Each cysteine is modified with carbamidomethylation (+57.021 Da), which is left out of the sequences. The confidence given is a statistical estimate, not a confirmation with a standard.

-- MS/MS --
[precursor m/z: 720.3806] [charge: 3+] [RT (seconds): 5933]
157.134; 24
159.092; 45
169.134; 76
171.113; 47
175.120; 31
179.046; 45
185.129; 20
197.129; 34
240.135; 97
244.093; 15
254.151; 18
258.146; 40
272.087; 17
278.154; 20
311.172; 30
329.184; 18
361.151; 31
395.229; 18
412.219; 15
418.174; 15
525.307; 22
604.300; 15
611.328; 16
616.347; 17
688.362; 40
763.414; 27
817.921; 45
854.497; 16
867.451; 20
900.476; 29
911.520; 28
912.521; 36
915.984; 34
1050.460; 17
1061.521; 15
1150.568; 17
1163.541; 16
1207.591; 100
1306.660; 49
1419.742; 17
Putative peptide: GLSAPVGSALVGSYHFIEQAR (0.99)
Elemental formula: C97H151N27O29
Theoretical neutral mass: 2158.1171 Da
Mass error: +1.3 ppm
Matched intensity: 68%
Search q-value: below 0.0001
Observed mass: 2158.120 Da
Residues whose order the peaks leave open: G1-L2, G7-A9, S13-Y14, I17-A20
Matched peaks: y10 at 1207.591; b3-H2O at 240.135; internal PV-CO at 169.134; y11 at 1306.660; b2 at 171.113; y15++ at 817.921; b3 at 258.146; internal PV at 197.129; y17++ at 915.984; y1 at 175.120; b4-H2O at 311.172; y7 at 900.476; y6 at 763.414; internal AL-CO at 157.134; b6 at 525.307; internal AL at 185.129; y16++ at 867.451; b4 at 329.184; internal PVG at 254.151; y12 at 1419.742; y9 at 1150.568; y5 at 616.347; internal PVGSA at 412.219; y10++ at 604.300

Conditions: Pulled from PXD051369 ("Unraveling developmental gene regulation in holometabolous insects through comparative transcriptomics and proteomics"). In terms of species, the sample is from Bombyx mori. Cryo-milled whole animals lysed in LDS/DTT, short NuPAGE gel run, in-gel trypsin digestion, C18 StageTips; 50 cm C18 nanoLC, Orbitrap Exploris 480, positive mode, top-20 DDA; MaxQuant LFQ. Conditions of this sample: material: whole animal; time: pupa, day 3 post-pupation; stage: pupa. Digestion of the proteins employed trypsin. MS/MS on Orbitrap Exploris 480, fragmentation by HCD.